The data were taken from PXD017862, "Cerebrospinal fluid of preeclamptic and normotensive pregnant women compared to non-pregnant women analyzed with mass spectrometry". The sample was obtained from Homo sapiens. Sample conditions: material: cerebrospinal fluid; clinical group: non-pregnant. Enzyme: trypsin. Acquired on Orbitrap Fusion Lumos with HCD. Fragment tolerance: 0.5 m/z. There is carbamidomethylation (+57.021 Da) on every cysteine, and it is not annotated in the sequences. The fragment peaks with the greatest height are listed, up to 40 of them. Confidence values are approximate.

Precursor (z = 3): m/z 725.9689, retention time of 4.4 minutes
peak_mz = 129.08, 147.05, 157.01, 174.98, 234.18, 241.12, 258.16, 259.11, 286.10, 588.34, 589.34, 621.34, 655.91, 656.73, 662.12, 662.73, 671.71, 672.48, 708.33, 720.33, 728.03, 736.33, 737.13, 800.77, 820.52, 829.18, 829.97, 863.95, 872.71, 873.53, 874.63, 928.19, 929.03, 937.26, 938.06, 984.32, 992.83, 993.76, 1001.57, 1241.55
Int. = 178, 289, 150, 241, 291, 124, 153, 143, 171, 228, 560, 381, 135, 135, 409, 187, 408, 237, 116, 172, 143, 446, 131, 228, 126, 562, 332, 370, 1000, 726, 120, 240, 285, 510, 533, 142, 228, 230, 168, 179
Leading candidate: SSQESGEETGSQENHPQ[Deamidated]ESK
Reliability: 0.50
Other possibilities: SSQESGEETGSQ[Deamidated]ENHPQESK [0.25]; SSQESGEETGSQEN[Deamidated]HPQESK [0.15]
Annotation under the best match:
129.08 → y1-18
147.05 → y1 or a2
157.01 → b2-18
174.98 → b2
234.18 → y2
286.10 → b3-17
589.34 → y5
621.34 → y11^2+
671.71 → y12^2+
708.33 → y6-18
720.33 → parent-18^3+
736.33 → y13^2+
800.77 → y14^2+
820.52 → y15-18^2+
829.18 → y15^2+
863.95 → y16-18^2+
872.71 → y16^2+
937.26 → y17^2+
1001.57 → y18^2+
1241.55 → y11